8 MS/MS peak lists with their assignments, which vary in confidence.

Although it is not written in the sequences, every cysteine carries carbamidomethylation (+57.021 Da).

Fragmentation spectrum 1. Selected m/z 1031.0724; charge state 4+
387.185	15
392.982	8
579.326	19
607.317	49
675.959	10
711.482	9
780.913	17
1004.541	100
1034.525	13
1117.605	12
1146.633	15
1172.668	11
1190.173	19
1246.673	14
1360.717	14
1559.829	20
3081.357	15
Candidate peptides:
1. LQVEHPVTELVTGLDLVKLQIHVAQGGEIPFKQEDLK (prob. 0.60)
Explained peaks: y8 at 1004.541; y9 at 1117.605; y10 at 1246.673; y12 at 1360.717; y14 at 1559.829; b5 at 607.317; b10 at 1146.633; a5 at 579.326

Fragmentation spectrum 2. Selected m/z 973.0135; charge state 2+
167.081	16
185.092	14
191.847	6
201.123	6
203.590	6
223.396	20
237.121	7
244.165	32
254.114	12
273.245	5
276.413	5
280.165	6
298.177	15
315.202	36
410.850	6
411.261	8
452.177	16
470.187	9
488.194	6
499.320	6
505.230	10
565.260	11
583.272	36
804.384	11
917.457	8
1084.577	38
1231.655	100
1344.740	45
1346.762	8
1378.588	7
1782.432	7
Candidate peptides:
1. ESSPSIIFIDEIDAIAPK (prob. 0.90)
Protein's organism: Nitrososphaera viennensis
Order not shown by the fragments: E1-S5, I9-D13, A14-I15, P17-K18
Explained peaks: y2 at 244.165; y3 at 315.202; y5 at 499.320; y10 at 1084.577; y11 at 1231.655; y12 at 1344.740; b5 at 488.194; y3-17 at 298.177; y4-17 at 411.261; b5-18 at 470.187; b6-18 at 583.272; int. SP-18 at 167.081; int. SP at 185.092; int. SI at 201.123; int. FIDE at 505.230

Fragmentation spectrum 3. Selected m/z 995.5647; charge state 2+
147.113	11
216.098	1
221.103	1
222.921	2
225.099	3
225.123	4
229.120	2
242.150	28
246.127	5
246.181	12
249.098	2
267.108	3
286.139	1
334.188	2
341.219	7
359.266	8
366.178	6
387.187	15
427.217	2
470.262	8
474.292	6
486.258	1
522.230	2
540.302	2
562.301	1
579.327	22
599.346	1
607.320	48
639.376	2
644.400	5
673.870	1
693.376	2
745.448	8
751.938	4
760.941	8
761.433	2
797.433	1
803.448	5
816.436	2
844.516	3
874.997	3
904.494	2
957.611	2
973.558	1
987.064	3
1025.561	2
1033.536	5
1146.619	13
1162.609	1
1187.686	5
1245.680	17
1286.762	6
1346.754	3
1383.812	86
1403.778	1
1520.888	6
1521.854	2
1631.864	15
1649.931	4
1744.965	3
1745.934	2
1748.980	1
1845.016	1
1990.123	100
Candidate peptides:
1. LQVEHPVTELVTGLDLVK (prob. 0.99)
Protein's organism: Nitrososphaera viennensis
Order not shown by the fragments: L1-Q2
Explained peaks: y1 at 147.113; y2 at 246.181; y3 at 359.266; y4 at 474.292; y6 at 644.400; y7 at 745.448; y8 at 844.516; y9 at 957.611; y11 at 1187.686; y12 at 1286.762; y13 at 1383.812; y14 at 1520.888; y14^2+ at 760.941; y15 at 1649.931; y16 at 1748.980; y16^2+ at 874.997; b2 at 242.150; b3 at 341.219; b4 at 470.262; b5 at 607.320; b7 at 803.448; b8 at 904.494; b9 at 1033.536; b10 at 1146.619; b11 at 1245.680; b12 at 1346.754; b12^2+ at 673.870; b13 at 1403.778; b15 at 1631.864; b15^2+ at 816.436; b16 at 1744.965; y14-18^2+ at 751.938; b2-17 at 225.123; b13-18^2+ at 693.376; a5 at 579.327; p-17^2+ at 987.064; p at 1990.123; int. VE at 229.120; int. EH-18 at 249.098; int. EH at 267.108; int. GLD at 286.139; int. HPV at 334.188; int. VEH at 366.178; int. TGLD at 387.187; int. PVTE at 427.217; int. PVTEL at 540.302; int. PVTELV at 639.376

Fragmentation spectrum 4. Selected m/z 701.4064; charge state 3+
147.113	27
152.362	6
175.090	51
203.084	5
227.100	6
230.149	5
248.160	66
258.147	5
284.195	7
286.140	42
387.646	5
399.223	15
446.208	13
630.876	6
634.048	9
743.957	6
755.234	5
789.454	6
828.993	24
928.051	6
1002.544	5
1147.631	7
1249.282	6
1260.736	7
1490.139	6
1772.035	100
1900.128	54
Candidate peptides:
1. AMKDGLLLLIERAPSFVTK (prob. 0.90)
Protein's organism: Nitrososphaera viennensis
Order not shown by the fragments: A1-M2, G5-L6, I10-V17
Explained peaks: y1 at 147.113; y2 at 248.160; y10 at 1147.631; y11 at 1260.736; y11^2+ at 630.876; y13^2+ at 743.957; y15^2+ at 828.993; y16 at 1772.035; y17 at 1900.128; y17^3+ at 634.048; b2 at 203.084; b4 at 446.208; y2-18 at 230.149; a2 at 175.090; int. GLL at 284.195; int. DGL at 286.140; int. DGLL at 399.223

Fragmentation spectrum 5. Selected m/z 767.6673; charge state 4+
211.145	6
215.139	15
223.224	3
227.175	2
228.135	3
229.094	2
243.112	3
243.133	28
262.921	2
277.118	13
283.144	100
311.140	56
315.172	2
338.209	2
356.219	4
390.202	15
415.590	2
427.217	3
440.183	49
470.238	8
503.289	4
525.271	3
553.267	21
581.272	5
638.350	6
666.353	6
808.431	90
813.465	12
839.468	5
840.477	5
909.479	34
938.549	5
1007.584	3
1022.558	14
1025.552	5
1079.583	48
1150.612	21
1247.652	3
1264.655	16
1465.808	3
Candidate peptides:
1. YFELLPITDKANVVSLNAGLTPLQHADK (prob. 0.90)
Protein's organism: Nitrososphaera viennensis
Order not shown by the fragments: Y1-F2, P6-L16, P22-Q24, H25-K28
Explained peaks: y4 at 470.238; y7 at 808.431; y8 at 909.479; y9 at 1022.558; y10 at 1079.583; y11 at 1150.612; y12 at 1264.655; b2 at 311.140; b3 at 440.183; b4 at 553.267; b5 at 666.353; y3-18 at 315.172; y5-17 at 581.272; y12-17 at 1247.652; a2 at 283.144; a4 at 525.271; int. LP at 211.145; int. IT at 215.139; int. LL at 227.175; int. LN at 228.135; int. EL at 243.133; int. FE at 277.118; int. ELL-18 at 338.209; int. ELL at 356.219; int. FEL at 390.202; int. PITD at 427.217; int. FELL at 503.289

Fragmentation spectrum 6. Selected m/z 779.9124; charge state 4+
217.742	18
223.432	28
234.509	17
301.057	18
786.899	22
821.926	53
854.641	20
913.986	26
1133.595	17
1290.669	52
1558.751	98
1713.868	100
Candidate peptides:
1. VGSLTEKQAGYGVIAASAGNHAQGVAFASARK (prob. 0.60)
Explained peaks: y17^2+ at 821.926; y18 at 1713.868; y19^2+ at 913.986; b13 at 1290.669

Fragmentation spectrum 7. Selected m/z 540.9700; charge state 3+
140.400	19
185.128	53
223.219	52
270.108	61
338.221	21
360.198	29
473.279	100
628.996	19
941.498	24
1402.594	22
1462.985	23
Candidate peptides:
1. IAIPGDLPEELIGQR (prob. 0.90)
Protein's organism: Nitrososphaera viennensis
Order not shown by the fragments: I1-A2, I3-L7, P8-L11, G13-R15
Explained peaks: y3 at 360.198; y4 at 473.279; y8 at 941.498; b2 at 185.128; int. PGD at 270.108

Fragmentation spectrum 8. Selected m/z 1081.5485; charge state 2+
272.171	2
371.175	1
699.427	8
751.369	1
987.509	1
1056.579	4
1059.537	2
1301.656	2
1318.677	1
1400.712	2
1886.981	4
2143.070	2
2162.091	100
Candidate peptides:
1. TSSPCIVVFDELDSLARPR (prob. 0.90)
Protein's organism: Nitrososphaera viennensis
Order not shown by the fragments: T1-S2, P4-V8, F9-D10, E11-D13, S14-R17, P18-R19
Explained peaks: y2 at 272.171; y6 at 699.427; y9 at 1056.579; y11 at 1318.677; y16 at 1886.981; y17^2+ at 987.509; y11-17 at 1301.656; y12-17 at 1400.712; p at 2162.091

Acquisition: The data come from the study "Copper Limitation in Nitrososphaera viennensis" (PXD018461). The sample material stems from Nitrososphaera viennensis EN76. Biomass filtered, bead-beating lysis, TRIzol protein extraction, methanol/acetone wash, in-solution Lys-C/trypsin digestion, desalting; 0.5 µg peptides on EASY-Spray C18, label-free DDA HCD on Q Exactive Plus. Proteolysis was carried out with trypsin. The instrument in this experiment was Q Exactive Plus. The peak lists were processed by MaxQuant, which moves fragments of known charge to their 1+ m/z.